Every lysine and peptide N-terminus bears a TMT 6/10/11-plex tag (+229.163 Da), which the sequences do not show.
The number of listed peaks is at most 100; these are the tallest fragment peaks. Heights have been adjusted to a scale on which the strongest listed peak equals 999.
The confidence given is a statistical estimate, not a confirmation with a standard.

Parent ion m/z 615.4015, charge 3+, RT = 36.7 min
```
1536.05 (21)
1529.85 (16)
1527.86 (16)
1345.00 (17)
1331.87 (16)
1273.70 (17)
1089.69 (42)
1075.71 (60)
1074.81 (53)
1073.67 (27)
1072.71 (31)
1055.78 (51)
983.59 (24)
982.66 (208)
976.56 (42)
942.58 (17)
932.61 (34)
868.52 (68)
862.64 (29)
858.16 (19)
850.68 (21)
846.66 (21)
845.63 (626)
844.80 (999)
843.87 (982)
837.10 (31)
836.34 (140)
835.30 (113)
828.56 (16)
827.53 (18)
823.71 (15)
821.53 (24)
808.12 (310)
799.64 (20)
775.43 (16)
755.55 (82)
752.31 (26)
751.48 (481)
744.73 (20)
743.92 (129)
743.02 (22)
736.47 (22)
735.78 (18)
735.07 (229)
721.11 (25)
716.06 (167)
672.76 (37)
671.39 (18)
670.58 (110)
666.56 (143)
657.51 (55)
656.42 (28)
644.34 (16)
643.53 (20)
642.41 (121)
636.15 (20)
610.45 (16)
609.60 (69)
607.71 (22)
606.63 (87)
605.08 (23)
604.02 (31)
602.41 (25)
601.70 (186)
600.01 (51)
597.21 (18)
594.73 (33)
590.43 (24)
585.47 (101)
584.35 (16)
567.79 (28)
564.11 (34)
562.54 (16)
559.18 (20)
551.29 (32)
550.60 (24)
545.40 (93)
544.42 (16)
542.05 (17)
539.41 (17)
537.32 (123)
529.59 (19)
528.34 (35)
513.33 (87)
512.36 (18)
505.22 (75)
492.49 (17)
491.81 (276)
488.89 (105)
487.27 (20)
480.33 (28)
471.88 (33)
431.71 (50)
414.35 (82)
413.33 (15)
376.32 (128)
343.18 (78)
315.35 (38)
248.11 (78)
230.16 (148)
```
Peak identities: y1+ +K (376.32); y2+ +E (505.22); y3+ +K (862.64); y4+ +N (976.56); y4++ (488.89); y5+ +L (1089.69); y5++ (545.40); y6++ +I (601.70); y7+ +E (1331.87); y7++ (666.56); y8++ +V (716.06); y9++ +A (751.48); b1+ +L (343.18); b2+ +A (414.35); b3+ +V (513.33); b4+ +E (642.41); b5+ +I (755.55); b6+ +L (868.52); b7+ +N (982.66); b7++ (491.81); b8++ +K (670.58); b9++ +E (735.07); y2-H2O+ (487.27); y5-NH3+ (1072.71); y7-H2O++ (657.51); b6-H2O+ (850.68); a1+ (315.35); b4+ isotope (643.53); b7+ isotope (983.59)
Potential peptides:
  LAVEILNKEK | 99%
Modifications: only the fixed ones; Molecular formula: C76[13C]12H153N16[15N]3O22; Calculated mass: 1843.1751 Da; Backbone bonds with an ion: 9 of 9; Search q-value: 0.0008; Protein match: Interferon-induced, double-stranded RNA-activated protein kinase (EIF2AK2, P19525); Protein positions: 70-79; Order taken from the database: none

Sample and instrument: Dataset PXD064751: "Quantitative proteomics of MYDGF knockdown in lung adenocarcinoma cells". Sample: Homo sapiens. Proteins were cut into peptides with trypsin. MS/MS on Orbitrap Fusion Lumos, fragmentation by CID. MS2 resolution: low (0.5 m/z tolerance).